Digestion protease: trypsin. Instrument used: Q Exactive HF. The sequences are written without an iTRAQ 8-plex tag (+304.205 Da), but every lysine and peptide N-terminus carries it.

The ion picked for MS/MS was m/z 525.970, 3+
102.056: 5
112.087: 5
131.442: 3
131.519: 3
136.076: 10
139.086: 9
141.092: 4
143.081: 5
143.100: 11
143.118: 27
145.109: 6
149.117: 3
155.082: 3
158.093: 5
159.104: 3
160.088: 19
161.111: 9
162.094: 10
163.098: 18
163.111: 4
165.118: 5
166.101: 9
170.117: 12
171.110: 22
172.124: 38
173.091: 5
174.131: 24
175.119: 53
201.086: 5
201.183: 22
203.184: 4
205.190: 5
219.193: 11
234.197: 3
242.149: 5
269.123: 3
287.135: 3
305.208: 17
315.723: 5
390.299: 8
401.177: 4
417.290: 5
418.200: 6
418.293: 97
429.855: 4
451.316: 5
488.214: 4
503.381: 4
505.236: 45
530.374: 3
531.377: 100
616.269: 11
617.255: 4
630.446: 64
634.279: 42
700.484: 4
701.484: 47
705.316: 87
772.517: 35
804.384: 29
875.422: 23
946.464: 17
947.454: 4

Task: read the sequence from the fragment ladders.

For the precursor at m/z 525.970 in charge state 3+, the neutral mass is 1574.888 Da.

In the y series, reading runs from the C-terminus and begins at water plus a proton (19.018):
y1 175.119: +156.101 = R
y3 418.200: +243.081 = a mass that would fit D + Q, or E + N, or G + W
y4 505.236: +87.036 = S
y5 634.279: +129.043 = E
y6 705.316: +71.037 = A
y7 804.384: +99.068 = V
y8 875.422: +71.038 = A
y9 946.464: +71.042 = A
Taking the last y ion from MH+ leaves 629.43 = a gap that this step does not resolve

Here is the b series, read from the N-terminus and starting from a proton (1.007):
b1 418.293: +417.286 = L/I with the terminal +304.21
b2 531.377: +113.084 = L/I
b3 630.446: +99.069 = V
b4 701.484: +71.038 = A
b5 772.517: +71.033 = A

Putting the steps together: LLVAAVAES[gap 243.081]R. This is not a full sequence. Leu and Ile weigh the same, so both are written L.

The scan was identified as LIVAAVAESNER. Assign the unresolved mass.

- NE: calculated 243.086, observed 243.081
Calculated mass 1574.893 Da; observed 1574.888 Da.

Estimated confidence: 0.99
Fragment assignments:
E immonium: 102.056
R-NH3 immonium: 112.087
AA internal: 143.081
y1-NH3: 158.093
AE-CO internal: 173.091
y1: 175.119
AE internal: 201.086
VAA internal: 242.149
y2-NH3: 287.135
a1: 390.299
y3-NH3: 401.177
y3: 418.200
b1: 418.293
y4-NH3: 488.214
a2: 503.381
y4: 505.236
b2: 531.377
y5-H2O: 616.269
y5-NH3: 617.255
b3: 630.446
y5: 634.279
b4: 701.484
y6: 705.316
b5: 772.517
y7: 804.384
y8: 875.422
y9: 946.464